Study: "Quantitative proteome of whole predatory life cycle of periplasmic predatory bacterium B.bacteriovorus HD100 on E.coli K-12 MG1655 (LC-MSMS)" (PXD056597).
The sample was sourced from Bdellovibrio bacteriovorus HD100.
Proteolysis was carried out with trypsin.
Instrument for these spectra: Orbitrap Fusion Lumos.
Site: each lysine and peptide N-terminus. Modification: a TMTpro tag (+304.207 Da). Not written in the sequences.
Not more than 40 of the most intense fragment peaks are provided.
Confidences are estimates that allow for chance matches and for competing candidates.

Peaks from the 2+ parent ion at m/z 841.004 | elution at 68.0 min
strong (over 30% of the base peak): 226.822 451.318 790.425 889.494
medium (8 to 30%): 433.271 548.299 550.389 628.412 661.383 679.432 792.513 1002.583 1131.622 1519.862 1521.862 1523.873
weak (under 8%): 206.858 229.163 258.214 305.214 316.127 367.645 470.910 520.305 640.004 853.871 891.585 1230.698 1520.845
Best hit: QDIEVIEVK
Confidence in the match: firm
Mods: only the fixed ones
Elemental formula: C63[13C]14H131N13[15N]4O23
Calculated monoisotopic mass: 1679.9955 Da
Bonds covered: 8 of 8
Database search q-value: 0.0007
Protein: DUF3108 domain-containing protein (Bd0042, Q6MRN3)
Location: 119-127
Taxon: Bdellovibrio bacteriovorus
Precursor neutral mass: 1679.993 Da
Order not shown by the fragments: none
Assignments: 305.21 [tag ion], 433.27 [b_1], 451.32 [y_1], 520.31 [a_2], 548.30 [b_2], 550.39 [y_2], 661.38 [b_3], 679.43 [y_3], 790.43 [b_4], 792.51 [y_4], 889.49 [b_5], 891.59 [y_5], 1002.58 [b_6], 1131.62 [b_7], 1230.70 [b_8]